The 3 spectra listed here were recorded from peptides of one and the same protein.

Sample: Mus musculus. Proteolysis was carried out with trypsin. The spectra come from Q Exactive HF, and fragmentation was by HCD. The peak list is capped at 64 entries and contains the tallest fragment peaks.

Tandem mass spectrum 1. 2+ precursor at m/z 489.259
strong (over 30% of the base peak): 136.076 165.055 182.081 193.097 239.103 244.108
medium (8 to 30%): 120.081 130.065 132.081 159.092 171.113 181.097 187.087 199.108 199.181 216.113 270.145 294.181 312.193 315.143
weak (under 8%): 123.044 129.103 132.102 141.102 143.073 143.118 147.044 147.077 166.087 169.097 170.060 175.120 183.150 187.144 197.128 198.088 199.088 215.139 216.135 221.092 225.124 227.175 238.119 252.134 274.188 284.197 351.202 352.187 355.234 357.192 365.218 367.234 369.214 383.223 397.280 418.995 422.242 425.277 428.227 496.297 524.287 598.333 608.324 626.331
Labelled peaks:
182.081,y1
239.103,y2
352.187,y3
244.108,b2
315.143,b3
626.331,b6
221.092,y2-H2O
608.324,b6-H2O
216.113,a2
598.333,a6
141.102,int(AP-CO)
143.118,int(IG-CO)
169.097,int(AP)
171.113,int(IG)
181.097,int(PT-H2O)
187.144,int(TL-CO)
197.128,int(TL-H2O)
199.108,int(PT)
199.181,int(LI-CO)
215.139,int(TL)
227.175,int(LI)
252.134,int(APT-H2O)
270.145,int(APT)
284.197,int(LIG)
294.181,int(PTL-H2O)
312.193,int(PTL)
425.277,int(PTLI)
136.076,imm Y
159.092,imm W
Proposed peptide: GWAPTLIGY
How sure: very high, 98%
Other candidates: nothing close

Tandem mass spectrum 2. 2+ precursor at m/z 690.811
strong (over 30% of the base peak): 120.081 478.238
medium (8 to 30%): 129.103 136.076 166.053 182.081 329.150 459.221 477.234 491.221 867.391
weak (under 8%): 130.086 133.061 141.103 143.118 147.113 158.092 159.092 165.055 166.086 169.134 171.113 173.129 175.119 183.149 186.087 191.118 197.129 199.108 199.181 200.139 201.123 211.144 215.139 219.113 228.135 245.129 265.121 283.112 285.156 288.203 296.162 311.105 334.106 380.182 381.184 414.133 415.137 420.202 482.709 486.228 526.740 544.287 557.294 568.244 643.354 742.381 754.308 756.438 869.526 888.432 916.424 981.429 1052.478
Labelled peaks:
182.081,y1
329.150,y2
311.105,b2
568.244,b4
754.308,b6
867.391,b7
981.429,b8
491.221,b8(2+)
1052.478,b9
526.740,b9(2+)
482.709,b8-NH3(2+)
283.112,a2
143.118,int(GL-CO)
158.092,int(NA-CO)
171.113,int(GL)
186.087,int(NA)
191.118,int(AF-CO)
200.139,int(LN-CO)
219.113,int(AF)
228.135,int(LN)
285.156,int(GLN)
120.081,imm F
136.076,imm Y
Proposed peptide: M[Oxidation]YKEEGLNAFY
How sure: very high, 99%
Other candidates: nothing close

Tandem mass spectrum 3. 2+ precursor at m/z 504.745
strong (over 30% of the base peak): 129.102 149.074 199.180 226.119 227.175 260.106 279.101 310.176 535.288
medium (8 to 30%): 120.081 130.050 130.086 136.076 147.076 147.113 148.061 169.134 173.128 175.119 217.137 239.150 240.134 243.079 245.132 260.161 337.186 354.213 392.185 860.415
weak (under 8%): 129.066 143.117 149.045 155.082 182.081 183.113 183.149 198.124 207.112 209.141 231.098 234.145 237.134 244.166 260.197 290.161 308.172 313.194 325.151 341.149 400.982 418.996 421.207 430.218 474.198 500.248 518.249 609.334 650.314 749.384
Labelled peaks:
182.081,y1
310.176,y2
535.288,y4
650.314,y5
749.384,y6
260.106,b2
474.198,b4
421.207,y3-NH3
860.415,y7-NH3
430.218,y7-H2O(2+)
243.079,b2-NH3
354.213,int(PQK)
136.076,imm Y
Proposed peptide: MQVDPQKY
How sure: very high, 99%
Other candidates: nothing close

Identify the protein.
Solute carrier family 25 member 3 (Slc25a3, Q8VEM8).

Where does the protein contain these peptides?
MQVDPQKY (88-95), GWAPTLIGY (117-125), MYKEEGLNAFY (202-212).

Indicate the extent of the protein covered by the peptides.
Of the 357 residues in the protein, the peptides cover 28, or 8%.